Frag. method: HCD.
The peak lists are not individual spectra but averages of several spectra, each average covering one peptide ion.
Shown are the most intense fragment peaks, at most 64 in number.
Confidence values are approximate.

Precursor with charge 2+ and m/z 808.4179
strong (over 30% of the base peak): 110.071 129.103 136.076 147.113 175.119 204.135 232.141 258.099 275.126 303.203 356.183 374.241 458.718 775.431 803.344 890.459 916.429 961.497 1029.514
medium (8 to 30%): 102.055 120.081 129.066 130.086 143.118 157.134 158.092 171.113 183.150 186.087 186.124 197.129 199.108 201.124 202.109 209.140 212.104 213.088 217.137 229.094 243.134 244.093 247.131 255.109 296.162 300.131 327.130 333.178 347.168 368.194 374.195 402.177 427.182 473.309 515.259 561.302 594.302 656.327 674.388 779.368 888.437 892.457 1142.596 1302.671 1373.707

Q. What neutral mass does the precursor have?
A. 1614.821 Da, which is the difference m/z − 1.00728 multiplied by 2.

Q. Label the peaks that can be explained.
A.
ion	m/z
y1 +R	175.119
y2 +G	232.141
y3 +D	347.168
y5 +TI	561.302
y6 +L	674.388
y7 +T	775.431
y8 +N(+0.98)	890.459
y9 +A	961.497
y13	1302.671
y14 +A	1373.707
b2 +EI	243.134
y1-NH3	158.092
b3-H2O	296.162
a1	102.055
internal AGG	186.087
internal GGN	229.094
internal AGGN	300.131

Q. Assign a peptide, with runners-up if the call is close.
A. EIAGGNLAN(+0.98)TLTIDGR
Estimated probability: 0.99
Next best: -

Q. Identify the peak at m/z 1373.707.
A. The ion y14 gives the peak at m/z 1373.707; it corresponds to the last 14 residues (AGGNLANTLTIDGR), charge 1+.

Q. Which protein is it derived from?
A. Methyl-accepting chemotaxis protein II (tar, P07017), residues 229 to 244.

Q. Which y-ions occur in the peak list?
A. y1, y2, y3, y5, y6, y7, y8, y9, y13 and y14.

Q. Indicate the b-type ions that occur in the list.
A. b2.